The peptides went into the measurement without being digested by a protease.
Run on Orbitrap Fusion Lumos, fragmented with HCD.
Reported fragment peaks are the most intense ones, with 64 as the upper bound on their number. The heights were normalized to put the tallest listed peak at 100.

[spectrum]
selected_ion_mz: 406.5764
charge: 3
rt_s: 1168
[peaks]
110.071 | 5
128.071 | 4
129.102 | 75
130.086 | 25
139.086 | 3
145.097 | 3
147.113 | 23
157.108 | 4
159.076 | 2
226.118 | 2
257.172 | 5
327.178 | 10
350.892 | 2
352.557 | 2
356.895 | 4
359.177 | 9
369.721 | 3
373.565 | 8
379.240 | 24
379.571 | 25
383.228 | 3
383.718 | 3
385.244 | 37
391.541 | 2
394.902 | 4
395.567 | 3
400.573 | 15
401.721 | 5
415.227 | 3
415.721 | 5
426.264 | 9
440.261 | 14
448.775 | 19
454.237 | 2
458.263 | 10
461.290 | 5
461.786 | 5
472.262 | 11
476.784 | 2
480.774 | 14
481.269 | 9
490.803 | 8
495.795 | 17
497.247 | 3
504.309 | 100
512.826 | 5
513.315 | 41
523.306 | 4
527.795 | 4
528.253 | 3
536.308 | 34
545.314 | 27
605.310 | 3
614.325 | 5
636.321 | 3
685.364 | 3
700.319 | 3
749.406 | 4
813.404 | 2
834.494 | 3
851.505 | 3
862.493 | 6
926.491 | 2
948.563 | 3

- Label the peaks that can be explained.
  y1-H2O+ (129.102), y1-NH3+ (130.086), y1+ (147.113), a2+ (257.172), b5++ (359.177), prec-CH4SO+++ (385.244), prec-H2O+++ (400.573), b6++ (415.721), b7++ (472.262), b4-CH4SO+ (497.247), b8-NH3++ (527.795), b8++ (536.308), b5-NH3+ (700.319), b6-NH3+ (813.404), b7-NH3+ (926.491)

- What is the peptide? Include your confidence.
  1. RQM(+15.99)ERILKK	0.99